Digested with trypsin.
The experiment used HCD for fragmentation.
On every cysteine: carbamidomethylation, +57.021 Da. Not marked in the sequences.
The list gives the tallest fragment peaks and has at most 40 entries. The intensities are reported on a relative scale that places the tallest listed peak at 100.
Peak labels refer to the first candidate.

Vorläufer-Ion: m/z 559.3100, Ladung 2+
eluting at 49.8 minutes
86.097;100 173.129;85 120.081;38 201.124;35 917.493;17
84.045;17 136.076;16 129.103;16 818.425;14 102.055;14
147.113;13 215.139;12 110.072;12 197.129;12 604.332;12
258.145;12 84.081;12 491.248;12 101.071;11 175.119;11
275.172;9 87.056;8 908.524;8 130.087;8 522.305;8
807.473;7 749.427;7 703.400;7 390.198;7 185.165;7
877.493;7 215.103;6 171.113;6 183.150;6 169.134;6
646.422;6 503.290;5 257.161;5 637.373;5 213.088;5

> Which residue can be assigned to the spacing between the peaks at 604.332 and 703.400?
The gap is 99.068, which matches valine (V), residue mass 99.068.

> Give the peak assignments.
- 147.113: y1 +K
- 275.172: y2 +Q
- 390.198: y3 +D
- 491.248: y4 +T
- 604.332: y5 +L
- 703.400: y6 +V
- 818.425: y7 +D
- 917.493: y8 +V
- 201.124: b2 +SI
- 129.103: y1-18
- 130.087: y1-17
- 257.161: y2-18
- 258.145: y2-17
- 173.129: a2
- 197.129: internal-LT-18
- 215.103: internal-VD
- 215.139: internal-LT
- 84.045: immonium Q-17
- 84.081: immonium K-17
- 86.097: immonium L/I
- 101.071: immonium Q

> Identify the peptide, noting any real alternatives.
SIVDVLTDQK - 0.99

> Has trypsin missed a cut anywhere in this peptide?
None were missed.

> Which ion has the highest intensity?
The ion observed at m/z 86.097 is immonium L/I. It represents the immonium ion of leucine or isoleucine.

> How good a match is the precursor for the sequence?
By calculation the m/z is 559.3086, which means an error of +2.5 ppm.